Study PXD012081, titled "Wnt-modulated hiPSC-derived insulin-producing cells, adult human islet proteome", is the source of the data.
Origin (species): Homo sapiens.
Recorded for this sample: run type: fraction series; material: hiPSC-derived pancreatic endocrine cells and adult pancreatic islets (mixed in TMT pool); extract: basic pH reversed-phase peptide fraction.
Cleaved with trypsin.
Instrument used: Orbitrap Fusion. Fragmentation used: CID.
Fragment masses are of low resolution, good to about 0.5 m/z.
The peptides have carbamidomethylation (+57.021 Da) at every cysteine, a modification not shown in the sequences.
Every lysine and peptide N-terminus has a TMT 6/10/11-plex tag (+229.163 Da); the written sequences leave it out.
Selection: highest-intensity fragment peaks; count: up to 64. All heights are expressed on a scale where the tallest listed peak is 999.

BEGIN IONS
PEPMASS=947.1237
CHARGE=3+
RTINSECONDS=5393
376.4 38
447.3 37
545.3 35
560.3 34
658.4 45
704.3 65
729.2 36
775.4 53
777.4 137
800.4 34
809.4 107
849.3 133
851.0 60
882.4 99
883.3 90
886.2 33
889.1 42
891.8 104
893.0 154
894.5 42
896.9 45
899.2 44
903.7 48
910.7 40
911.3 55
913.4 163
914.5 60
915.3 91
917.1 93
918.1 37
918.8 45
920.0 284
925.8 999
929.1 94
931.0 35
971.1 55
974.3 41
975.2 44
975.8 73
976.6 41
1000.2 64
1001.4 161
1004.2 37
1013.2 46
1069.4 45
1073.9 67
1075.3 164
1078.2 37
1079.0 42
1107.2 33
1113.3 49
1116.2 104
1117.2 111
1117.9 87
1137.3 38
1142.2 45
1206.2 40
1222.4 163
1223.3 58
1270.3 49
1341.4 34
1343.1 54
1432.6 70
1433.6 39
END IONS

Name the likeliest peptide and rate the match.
{"ESVLAGCEFPLHQENSEM[Oxidation]CK": 0.99}

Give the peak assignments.
b4: 658.4
b5: 729.2
y11++: 809.4
b13++: 849.3
y5: 899.2
b15++: 971.1
y6: 1013.2
b8: 1075.3
b17++: 1079.0
y7: 1142.2
b9: 1222.4
b9 iso1: 1223.3
y8: 1270.3
b11: 1432.6
b11 iso1: 1433.6